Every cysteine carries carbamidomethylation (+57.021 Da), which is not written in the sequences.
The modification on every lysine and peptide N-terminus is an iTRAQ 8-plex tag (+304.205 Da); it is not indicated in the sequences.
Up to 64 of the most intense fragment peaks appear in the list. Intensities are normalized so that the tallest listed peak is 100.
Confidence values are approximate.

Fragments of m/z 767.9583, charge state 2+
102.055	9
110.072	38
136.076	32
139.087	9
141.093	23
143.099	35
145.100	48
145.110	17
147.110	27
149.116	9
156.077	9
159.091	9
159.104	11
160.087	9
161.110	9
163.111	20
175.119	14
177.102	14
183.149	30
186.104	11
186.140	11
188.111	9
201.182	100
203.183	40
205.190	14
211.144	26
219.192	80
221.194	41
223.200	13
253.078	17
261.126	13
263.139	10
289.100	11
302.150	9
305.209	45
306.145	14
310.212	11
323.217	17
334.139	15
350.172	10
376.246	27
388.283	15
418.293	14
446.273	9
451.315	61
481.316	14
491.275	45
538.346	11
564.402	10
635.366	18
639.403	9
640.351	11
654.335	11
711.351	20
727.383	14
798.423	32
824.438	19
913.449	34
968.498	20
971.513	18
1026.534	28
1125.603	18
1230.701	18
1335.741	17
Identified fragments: 136.076 = imm(Y), 305.209 = tag ion, 376.246 = b1, 451.315 = y1, 491.275 = b2, 564.402 = y2, 654.335 = b3, 711.351 = b4, 824.438 = b5, 971.513 = b6
Proposed peptide: ADYGIFIK
Estimated confidence: 99%
Next best: nothing close
Mods: only the fixed ones; Mass error: +0.3 ppm; Share of listed intensity explained: 21%; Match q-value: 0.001; From protein: Heat shock protein 75 kDa, mitochondrial (C7M84_011734, A0A3R7QK32); Residues: 429-436; Species: Penaeus vannamei; Neutral mass: 1533.902 Da; Specificity: one end was not made by the enzyme

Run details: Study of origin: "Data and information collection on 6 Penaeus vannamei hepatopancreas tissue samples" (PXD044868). Sampled organism(s): Penaeus vannamei. Recorded for this sample: material: hepatopancreas; treatment: white spot syndrome virus infection; time: 12 h post infection. The digesting enzyme was trypsin. Instrument of acquisition: Q Exactive HF.